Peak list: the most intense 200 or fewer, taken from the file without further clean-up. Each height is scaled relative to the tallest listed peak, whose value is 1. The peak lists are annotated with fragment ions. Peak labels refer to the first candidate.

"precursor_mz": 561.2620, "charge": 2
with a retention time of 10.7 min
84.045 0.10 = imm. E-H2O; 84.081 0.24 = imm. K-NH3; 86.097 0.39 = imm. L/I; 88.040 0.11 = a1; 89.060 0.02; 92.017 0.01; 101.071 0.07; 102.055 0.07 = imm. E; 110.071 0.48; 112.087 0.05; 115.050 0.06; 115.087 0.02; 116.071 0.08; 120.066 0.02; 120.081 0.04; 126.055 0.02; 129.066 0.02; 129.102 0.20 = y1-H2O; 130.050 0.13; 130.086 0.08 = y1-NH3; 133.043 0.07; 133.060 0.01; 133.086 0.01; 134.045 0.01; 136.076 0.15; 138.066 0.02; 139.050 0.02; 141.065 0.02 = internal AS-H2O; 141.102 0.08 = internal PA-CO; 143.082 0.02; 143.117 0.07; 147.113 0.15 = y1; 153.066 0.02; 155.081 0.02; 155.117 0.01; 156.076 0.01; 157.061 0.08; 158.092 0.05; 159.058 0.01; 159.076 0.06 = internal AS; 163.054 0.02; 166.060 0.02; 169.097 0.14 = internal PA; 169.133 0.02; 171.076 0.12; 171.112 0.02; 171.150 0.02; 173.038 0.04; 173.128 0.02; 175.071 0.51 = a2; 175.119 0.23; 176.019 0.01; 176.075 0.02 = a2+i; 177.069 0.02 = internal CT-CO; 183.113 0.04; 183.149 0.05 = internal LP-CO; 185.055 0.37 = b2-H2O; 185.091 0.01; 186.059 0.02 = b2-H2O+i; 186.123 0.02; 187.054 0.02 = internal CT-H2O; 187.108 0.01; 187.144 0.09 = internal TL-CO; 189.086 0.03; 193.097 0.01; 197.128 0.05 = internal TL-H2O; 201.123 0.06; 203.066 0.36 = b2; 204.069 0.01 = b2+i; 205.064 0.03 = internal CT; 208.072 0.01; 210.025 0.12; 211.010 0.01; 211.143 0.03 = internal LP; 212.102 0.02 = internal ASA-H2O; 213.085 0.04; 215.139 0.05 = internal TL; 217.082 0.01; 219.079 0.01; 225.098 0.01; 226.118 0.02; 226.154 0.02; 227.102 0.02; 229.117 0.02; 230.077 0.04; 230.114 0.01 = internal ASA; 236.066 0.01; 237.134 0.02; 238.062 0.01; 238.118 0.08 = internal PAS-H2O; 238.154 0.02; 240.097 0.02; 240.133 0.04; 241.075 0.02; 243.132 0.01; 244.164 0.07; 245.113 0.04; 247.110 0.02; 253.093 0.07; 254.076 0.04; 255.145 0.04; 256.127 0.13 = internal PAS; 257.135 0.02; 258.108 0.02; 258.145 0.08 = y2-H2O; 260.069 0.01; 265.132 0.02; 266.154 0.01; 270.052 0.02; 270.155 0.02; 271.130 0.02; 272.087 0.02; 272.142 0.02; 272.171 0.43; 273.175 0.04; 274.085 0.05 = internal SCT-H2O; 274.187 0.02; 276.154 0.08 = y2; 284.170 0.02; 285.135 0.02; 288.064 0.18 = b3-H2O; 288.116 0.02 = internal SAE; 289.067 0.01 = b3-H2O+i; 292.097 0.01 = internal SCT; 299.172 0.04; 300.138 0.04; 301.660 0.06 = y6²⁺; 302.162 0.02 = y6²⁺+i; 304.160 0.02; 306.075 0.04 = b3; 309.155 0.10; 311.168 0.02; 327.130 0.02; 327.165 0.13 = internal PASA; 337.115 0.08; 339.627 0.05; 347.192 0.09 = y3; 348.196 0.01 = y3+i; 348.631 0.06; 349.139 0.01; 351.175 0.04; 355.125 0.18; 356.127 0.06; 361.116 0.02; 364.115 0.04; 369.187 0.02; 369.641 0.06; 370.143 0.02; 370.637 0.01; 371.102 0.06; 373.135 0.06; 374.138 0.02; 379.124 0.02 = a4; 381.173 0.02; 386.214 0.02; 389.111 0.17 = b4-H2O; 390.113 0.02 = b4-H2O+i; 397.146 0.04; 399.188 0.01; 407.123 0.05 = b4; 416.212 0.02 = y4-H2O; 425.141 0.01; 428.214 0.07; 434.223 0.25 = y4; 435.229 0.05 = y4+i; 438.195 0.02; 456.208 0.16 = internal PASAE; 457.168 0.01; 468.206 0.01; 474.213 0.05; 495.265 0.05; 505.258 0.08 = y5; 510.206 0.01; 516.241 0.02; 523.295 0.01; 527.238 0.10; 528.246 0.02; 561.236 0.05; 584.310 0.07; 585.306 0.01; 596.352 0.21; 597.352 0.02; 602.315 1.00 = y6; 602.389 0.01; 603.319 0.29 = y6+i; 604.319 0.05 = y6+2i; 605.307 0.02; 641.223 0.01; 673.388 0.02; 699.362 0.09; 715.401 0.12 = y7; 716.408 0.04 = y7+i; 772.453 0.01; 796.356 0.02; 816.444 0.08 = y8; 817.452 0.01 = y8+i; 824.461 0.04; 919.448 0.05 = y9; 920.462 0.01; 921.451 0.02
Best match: DSCTLPASAEK
Confidence in the match: almost certain
Calculated monoisotopic mass: 1120.5070 Da; Error: +2.1 ppm; Explained intensity: 53%; Bonds covered: 9 of 10; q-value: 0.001; Order not shown by the fragments: D1-S2

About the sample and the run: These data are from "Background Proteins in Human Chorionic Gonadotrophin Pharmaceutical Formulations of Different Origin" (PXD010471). Organism of origin: Homo sapiens. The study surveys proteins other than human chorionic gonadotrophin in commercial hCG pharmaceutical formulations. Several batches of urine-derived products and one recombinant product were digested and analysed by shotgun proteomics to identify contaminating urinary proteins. Protein cleavage by trypsin. The spectra come from Q Exactive, and fragmentation was by HCD.